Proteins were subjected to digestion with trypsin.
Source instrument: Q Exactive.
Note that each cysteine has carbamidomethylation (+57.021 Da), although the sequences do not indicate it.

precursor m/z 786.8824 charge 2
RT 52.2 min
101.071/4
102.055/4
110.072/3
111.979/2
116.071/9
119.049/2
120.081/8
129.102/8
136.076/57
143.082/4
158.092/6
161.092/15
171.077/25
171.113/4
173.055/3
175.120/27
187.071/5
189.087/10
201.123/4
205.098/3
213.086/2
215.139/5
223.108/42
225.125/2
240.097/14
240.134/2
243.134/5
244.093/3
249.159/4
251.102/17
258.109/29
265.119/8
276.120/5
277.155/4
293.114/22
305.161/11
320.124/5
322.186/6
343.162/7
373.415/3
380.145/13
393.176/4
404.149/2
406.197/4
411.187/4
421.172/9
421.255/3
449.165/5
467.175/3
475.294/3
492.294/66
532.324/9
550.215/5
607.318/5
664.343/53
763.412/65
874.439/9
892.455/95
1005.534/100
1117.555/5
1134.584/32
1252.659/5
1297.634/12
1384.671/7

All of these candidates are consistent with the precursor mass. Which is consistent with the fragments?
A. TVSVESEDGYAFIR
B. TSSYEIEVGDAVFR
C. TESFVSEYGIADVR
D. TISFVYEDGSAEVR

Answer: B
Ion types: b and y; matched: 2 for A, 14 for B, 1 for C and 2 for D.

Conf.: confident, 99%
Peak annotations: 1005.53 = y9; 892.46 = y8; 492.29 = y4; 763.41 = y7; 136.08 = imm(Y); 664.34 = y6; 223.11 = int SY-CO; 1134.58 = y10; 258.11 = b3-H2O; 175.12 = y1; 171.08 = b2-H2O; 293.11 = int YE; 251.10 = int SY; 161.09 = a2; 380.15 = int SYE; 1297.63 = y11; 305.16 = y2-NH3; 189.09 = b2; 421.17 = b4-H2O; 874.44 = y8-H2O; 120.08 = imm(F); 265.12 = int YE-CO; 343.16 = int VGDA; 1384.67 = y12; 322.19 = y2; 158.09 = y1-NH3; 187.07 = int DA; 215.14 = int EI-CO; 550.22 = b5-H2O; 1117.56 = y10-NH3; 276.12 = b3; 243.13 = int EI; 607.32 = y5; 171.11 = int AV; 406.20 = int YEI; 102.06 = imm(E); 173.06 = int GD; 467.18 = int SSYE; 244.09 = int GDA; 421.26 = y3; 225.13 = int EI-H2O